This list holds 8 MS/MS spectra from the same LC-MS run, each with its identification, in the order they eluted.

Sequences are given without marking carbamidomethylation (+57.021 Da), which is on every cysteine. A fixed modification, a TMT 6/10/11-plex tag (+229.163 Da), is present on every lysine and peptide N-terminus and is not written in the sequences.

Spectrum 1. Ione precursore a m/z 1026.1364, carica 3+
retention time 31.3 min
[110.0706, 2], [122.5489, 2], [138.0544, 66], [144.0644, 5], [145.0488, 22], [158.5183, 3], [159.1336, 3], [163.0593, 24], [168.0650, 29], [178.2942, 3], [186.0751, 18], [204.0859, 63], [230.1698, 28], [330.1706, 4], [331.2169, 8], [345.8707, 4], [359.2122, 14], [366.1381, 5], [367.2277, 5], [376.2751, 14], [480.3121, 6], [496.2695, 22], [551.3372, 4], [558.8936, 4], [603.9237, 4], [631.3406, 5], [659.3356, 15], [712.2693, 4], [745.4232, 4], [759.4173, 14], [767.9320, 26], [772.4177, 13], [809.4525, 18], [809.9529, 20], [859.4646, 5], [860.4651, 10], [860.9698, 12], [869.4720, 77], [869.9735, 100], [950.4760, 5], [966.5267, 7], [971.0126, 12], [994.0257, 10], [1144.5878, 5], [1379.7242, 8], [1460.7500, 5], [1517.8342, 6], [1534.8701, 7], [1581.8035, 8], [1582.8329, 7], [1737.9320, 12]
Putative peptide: EHYLSSVN(HexNAc2Hex7)K at M+1
Confidence: probable, 90%
Next best: n/a
Molecular formula: C121[13C]8H209N17[15N]2O65
Share of listed intensity explained: 70%
Order not fixed by the main ion series: S5-N8
Annotation: immonium H at 110.0706, HexNAc fragment oxonium at 138.0544, HexNAc fragment oxonium at 144.0644, HexNAc-2H2O oxonium at 168.0650, HexNAc-H2O oxonium at 186.0751, HexNAc oxonium at 204.0859, intact tag at 230.1698, b3²⁺ at 330.1706, a1 at 331.2169, b1 at 359.2122, HexHexNAc oxonium at 366.1381, y1 at 376.2751, b2 at 496.2695, a3 at 631.3406, b3 at 659.3356, Y0²⁺ at 767.9320, b4 at 772.4177, Y1²⁺ at 869.4720, Y1²⁺ isotope at 869.9735, Y2²⁺ at 971.0126, Y0 at 1534.8701, Y1 at 1737.9320

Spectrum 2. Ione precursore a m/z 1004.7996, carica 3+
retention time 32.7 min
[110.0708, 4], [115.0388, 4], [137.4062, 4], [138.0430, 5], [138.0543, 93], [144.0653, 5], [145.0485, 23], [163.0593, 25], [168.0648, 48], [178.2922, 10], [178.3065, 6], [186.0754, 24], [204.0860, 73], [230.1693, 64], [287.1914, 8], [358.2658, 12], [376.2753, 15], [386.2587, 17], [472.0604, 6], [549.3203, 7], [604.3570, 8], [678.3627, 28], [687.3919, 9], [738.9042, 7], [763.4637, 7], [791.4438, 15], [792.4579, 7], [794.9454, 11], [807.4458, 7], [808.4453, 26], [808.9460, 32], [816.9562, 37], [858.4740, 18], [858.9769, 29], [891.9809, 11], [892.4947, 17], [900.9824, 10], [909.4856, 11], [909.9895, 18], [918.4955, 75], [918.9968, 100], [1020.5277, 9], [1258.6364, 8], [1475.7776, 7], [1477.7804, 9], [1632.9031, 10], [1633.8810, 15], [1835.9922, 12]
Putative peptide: GVYELTHNN(HexNAc2Hex6)K at M+1
Confidence: probable, 90%
Next best: n/a
Molecular formula: C119[13C]8H205N19[15N]2O61
Share of listed intensity explained: 67%
Order not fixed by the main ion series: none
Annotation: immonium H at 110.0708, HexNAc fragment oxonium at 138.0543, HexNAc fragment oxonium at 144.0653, HexNAc-2H2O oxonium at 168.0648, HexNAc-H2O oxonium at 186.0754, HexNAc oxonium at 204.0860, intact tag at 230.1693, b1 at 287.1914, a2 at 358.2658, y1 at 376.2753, b2 at 386.2587, b3 at 549.3203, y3 at 604.3570, b4 at 678.3627, b5 at 791.4438, Y0²⁺ at 816.9562, b6 at 892.4947, Y1²⁺ at 918.4955, Y1²⁺ isotope at 918.9968, Y0 at 1632.9031, Y1 at 1835.9922

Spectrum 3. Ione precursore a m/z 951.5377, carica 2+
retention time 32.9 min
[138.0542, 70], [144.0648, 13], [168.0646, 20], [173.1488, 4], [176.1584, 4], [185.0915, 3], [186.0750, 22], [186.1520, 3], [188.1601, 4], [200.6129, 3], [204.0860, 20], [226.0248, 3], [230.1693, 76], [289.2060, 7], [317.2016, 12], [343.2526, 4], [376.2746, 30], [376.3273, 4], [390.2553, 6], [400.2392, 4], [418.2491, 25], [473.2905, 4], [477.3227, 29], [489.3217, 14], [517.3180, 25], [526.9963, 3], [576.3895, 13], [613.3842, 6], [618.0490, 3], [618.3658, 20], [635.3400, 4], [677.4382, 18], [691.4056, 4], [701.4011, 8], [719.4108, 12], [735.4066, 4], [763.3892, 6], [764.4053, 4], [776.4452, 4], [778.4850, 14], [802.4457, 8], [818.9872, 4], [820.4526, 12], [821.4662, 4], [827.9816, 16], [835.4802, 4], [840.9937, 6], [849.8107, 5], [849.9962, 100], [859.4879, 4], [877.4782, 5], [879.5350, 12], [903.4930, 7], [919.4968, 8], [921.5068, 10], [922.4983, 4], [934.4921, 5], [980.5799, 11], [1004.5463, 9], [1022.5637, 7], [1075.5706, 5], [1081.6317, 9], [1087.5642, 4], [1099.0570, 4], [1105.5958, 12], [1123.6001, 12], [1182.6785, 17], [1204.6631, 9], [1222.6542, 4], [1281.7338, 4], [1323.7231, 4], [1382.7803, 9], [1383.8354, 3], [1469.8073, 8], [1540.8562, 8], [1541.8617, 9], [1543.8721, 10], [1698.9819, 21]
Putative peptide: STVTTTTTTVTK plus O-linked sugar of composition HexNAc1 (+203.079 Da), site not determined
Confidence: probable, 90%
Next best: n/a
Annotation: HexNAc fragment oxonium at 138.0542, HexNAc fragment oxonium at 144.0648, HexNAc-2H2O oxonium at 168.0646, HexNAc-H2O oxonium at 186.0750, HexNAc oxonium at 204.0860, intact tag at 230.1693, a1 at 289.2060, b1 at 317.2016, y1 at 376.2746, a2 at 390.2553, b2-H2O at 400.2392, b2 at 418.2491, y2 at 477.3227, a3 at 489.3217, b3 at 517.3180, y3 at 576.3895, b4 at 618.3658, y4 at 677.4382, b5-H2O at 701.4011, b5 at 719.4108, y5 at 778.4850, b6-H2O at 802.4457, b6 at 820.4526, Y0²⁺ at 849.9962, y6 at 879.5350, b7-H2O at 903.4930, b7 at 921.5068, y7 at 980.5799, b8-H2O at 1004.5463, b8 at 1022.5637, y8 at 1081.6317, b9-H2O at 1105.5958, b9 at 1123.6001, y9 at 1182.6785, b10-H2O at 1204.6631, y10 at 1281.7338, b11 at 1323.7231, y11 at 1382.7803, Y0 at 1698.9819

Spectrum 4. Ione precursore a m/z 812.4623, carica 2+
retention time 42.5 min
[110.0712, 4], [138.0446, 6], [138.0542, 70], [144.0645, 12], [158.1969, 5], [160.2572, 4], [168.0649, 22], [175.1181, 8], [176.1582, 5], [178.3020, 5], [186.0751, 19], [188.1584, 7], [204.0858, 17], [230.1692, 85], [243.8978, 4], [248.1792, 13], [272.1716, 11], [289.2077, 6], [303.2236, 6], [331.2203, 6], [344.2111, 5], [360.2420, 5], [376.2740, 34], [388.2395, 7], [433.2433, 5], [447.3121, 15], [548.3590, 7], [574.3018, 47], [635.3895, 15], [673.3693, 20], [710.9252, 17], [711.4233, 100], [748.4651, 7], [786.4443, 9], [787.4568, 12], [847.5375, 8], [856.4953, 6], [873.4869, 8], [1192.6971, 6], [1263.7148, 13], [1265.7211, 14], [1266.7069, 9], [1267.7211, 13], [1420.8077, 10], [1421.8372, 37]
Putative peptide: SAADVISTAK and O-linked sugar of composition HexNAc1 (+203.079 Da), position not fixed by the fragments
Confidence: probable, 90%
Next best: n/a
Annotation: HexNAc fragment oxonium at 138.0542, HexNAc fragment oxonium at 144.0645, HexNAc-2H2O oxonium at 168.0649, HexNAc-H2O oxonium at 186.0751, HexNAc oxonium at 204.0858, intact tag at 230.1692, a1 at 289.2077, a2 at 360.2420, y1 at 376.2740, b2 at 388.2395, y2 at 447.3121, y3 at 548.3590, b4 at 574.3018, y4 at 635.3895, b5 at 673.3693, Y0²⁺ at 710.9252, y5 at 748.4651, b6 at 786.4443, y6 at 847.5375, b7 at 873.4869

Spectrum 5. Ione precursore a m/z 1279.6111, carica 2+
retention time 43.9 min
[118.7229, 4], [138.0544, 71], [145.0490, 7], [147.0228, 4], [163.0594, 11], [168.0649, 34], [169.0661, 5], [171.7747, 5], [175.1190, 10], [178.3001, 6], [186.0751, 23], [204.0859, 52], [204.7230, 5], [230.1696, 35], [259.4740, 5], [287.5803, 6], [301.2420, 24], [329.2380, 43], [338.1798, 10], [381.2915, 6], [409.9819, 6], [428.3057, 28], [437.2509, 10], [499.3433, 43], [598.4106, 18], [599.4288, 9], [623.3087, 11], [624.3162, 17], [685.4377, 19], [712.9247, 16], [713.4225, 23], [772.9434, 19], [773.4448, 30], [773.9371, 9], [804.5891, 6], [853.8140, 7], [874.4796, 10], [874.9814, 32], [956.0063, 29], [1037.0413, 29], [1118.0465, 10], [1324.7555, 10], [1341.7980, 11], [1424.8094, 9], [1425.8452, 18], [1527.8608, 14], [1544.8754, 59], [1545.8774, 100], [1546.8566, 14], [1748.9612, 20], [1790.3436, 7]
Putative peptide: VVAVSPAN(HexNAc2Hex5)ISR
Confidence: probable, 90%
Next best: n/a
Molecular formula: C102[13C]4H181N18[15N]O52
Share of listed intensity explained: 63%
Order not fixed by the main ion series: P6-S10
Annotation: HexNAc fragment oxonium at 138.0544, HexNAc-2H2O oxonium at 168.0649, HexNAc-2H2O oxonium isotope at 169.0661, y1 at 175.1190, HexNAc-H2O oxonium at 186.0751, HexNAc oxonium at 204.0859, intact tag at 230.1696, a1 at 301.2420, b1 at 329.2380, b2 at 428.3057, b3 at 499.3433, b4 at 598.4106, b5 at 685.4377, Y1²⁺ at 772.9434, Y1²⁺ isotope at 773.4448, Y2²⁺ at 874.4796, Y0 at 1341.7980, Y1 at 1544.8754, Y1 isotope at 1545.8774

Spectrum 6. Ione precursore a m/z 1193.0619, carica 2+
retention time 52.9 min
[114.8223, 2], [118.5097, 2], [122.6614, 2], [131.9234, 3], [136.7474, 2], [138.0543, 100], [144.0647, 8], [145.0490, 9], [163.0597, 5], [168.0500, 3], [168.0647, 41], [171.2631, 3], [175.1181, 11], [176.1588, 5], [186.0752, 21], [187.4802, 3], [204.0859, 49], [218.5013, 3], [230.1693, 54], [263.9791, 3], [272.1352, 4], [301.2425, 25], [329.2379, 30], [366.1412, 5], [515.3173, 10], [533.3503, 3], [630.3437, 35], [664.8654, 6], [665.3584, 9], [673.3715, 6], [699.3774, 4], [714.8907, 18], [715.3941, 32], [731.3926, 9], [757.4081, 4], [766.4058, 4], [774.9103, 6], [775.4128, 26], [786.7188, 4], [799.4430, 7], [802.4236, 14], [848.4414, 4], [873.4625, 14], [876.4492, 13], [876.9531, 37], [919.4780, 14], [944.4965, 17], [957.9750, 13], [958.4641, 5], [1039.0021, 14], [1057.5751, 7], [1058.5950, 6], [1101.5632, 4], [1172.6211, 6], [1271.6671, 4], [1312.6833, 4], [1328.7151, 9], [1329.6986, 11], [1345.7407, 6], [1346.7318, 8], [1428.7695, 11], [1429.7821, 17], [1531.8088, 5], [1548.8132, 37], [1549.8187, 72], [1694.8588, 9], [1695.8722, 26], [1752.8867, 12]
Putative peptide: VWDTAAALN(HexNAc2Hex3Fuc1)R at M+1
Confidence: probable, 90%
Next best: n/a
Molecular formula: C97[13C]4H163N18[15N]O46
Share of listed intensity explained: 72%
Order not fixed by the main ion series: none
Annotation: HexNAc fragment oxonium at 138.0543, HexNAc fragment oxonium at 144.0647, HexNAc-2H2O oxonium at 168.0647, y1 at 175.1181, HexNAc-H2O oxonium at 186.0752, HexNAc oxonium at 204.0859, intact tag at 230.1693, y2-NH3 at 272.1352, a1 at 301.2425, b1 at 329.2379, HexHexNAc oxonium at 366.1412, b2 at 515.3173, b3 at 630.3437, Y0²⁺ at 673.3715, y7-NH3 at 699.3774, b4 at 731.3926, Y1²⁺ at 774.9103, Y1²⁺ isotope at 775.4128, b5 at 802.4236, b6 at 873.4625, Y2²⁺ at 876.4492, Y2²⁺ isotope at 876.9531, b7 at 944.4965, b8 at 1057.5751, Y0 at 1345.7407, Y1 at 1548.8132, Y1 isotope at 1549.8187, Y1+Fuc at 1694.8588, Y1+Fuc isotope at 1695.8722

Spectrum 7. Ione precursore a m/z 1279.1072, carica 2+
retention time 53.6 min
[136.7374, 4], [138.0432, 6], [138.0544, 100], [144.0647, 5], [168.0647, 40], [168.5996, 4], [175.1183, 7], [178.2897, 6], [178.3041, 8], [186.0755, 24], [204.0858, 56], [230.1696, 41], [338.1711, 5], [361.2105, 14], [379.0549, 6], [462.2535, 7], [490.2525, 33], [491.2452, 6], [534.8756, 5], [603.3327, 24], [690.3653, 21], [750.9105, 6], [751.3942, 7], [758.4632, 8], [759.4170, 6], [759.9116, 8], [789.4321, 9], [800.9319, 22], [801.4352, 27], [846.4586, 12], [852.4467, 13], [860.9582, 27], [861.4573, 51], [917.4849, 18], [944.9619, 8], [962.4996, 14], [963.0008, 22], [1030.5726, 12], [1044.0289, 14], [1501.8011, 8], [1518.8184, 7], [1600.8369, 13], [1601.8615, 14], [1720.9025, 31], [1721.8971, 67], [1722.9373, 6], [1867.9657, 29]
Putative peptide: MELSVGAIQANR plus an N-glycan near 1038 Da; its composition is open, taking the precursor as the M+1 isotope peak
Confidence: probable, 90%
Next best: n/a
Annotation: HexNAc fragment oxonium at 138.0544, HexNAc fragment oxonium at 144.0647, HexNAc-2H2O oxonium at 168.0647, y1 at 175.1183, HexNAc-H2O oxonium at 186.0755, HexNAc oxonium at 204.0858, intact tag at 230.1696, b1 at 361.2105, a2 at 462.2535, b2 at 490.2525, b3 at 603.3327, b4 at 690.3653, Y0²⁺ at 759.4170, Y0²⁺ isotope at 759.9116, b5 at 789.4321, b6 at 846.4586, Y1²⁺ at 860.9582, Y1²⁺ isotope at 861.4573, b7 at 917.4849, Y2²⁺ at 962.4996, Y2²⁺ isotope at 963.0008, b8 at 1030.5726, Y1 at 1720.9025

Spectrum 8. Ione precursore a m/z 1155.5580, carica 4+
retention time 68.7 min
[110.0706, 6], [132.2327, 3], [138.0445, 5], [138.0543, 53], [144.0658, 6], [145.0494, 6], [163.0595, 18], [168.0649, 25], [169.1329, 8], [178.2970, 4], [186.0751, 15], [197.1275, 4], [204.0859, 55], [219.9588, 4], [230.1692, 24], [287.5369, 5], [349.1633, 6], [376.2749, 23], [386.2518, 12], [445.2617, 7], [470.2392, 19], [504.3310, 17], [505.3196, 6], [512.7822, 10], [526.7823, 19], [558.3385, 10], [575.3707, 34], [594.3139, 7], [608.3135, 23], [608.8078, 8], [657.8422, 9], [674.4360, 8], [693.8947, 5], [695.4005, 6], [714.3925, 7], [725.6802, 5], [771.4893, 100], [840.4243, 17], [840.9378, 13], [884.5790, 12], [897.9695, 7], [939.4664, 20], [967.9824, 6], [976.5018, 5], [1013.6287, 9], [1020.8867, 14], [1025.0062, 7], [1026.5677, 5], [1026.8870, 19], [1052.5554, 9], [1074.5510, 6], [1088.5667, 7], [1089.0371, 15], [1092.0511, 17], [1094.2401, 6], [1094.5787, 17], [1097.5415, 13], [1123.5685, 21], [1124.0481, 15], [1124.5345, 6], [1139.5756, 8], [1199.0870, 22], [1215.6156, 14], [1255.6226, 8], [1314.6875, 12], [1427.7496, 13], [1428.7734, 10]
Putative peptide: GSALHEDIYVLHDN(HexNAc2Hex7)GTLEIPVAQK at M+1
Confidence: probable, 90%
Next best: n/a
Molecular formula: C190[13C]8H319N35[15N]2O87
Share of listed intensity explained: 72%
Order not fixed by the main ion series: G1-A3, E6-D7, H12-D13, N14-T16
Annotation: immonium H at 110.0706, HexNAc fragment oxonium at 138.0543, HexNAc fragment oxonium at 144.0658, HexNAc-2H2O oxonium at 168.0649, int(PV-CO) at 169.1329, HexNAc-H2O oxonium at 186.0751, int(PV) at 197.1275, HexNAc oxonium at 204.0859, intact tag at 230.1692, y1 at 376.2749, y5²⁺ at 386.2518, b3 at 445.2617, b7²⁺ at 470.2392, y2 at 504.3310, b8²⁺ at 526.7823, b4 at 558.3385, y3 at 575.3707, b9²⁺ at 608.3135, b10²⁺ at 657.8422, y4 at 674.4360, b5 at 695.4005, b11²⁺ at 714.3925, y5 at 771.4893, b13²⁺ at 840.4243, y6 at 884.5790, b7 at 939.4664, b16-NH3²⁺ at 967.9824, b16²⁺ at 976.5018, y7 at 1013.6287, Y0³⁺ at 1026.5677, b8 at 1052.5554, b18-H2O²⁺ at 1088.5667, b18-NH3²⁺ at 1089.0371, Y1³⁺ at 1094.2401, Y1³⁺ isotope at 1094.5787, b18²⁺ at 1097.5415, b9 at 1215.6156, b10 at 1314.6875, b11 at 1427.7496

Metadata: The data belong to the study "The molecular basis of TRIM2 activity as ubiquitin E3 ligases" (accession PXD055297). Organisms in this study: Homo sapiens and Mus musculus. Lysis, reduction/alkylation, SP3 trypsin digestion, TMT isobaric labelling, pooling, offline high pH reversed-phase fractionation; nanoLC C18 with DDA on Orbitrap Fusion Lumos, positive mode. Experimental condition: method: TMT isobaric labelling, high pH reversed-phase fractionation, nanoLC-MS/MS DDA; fraction: fraction 11. The protein sample was treated with trypsin for digestion. Acquired with HCD fragmentation.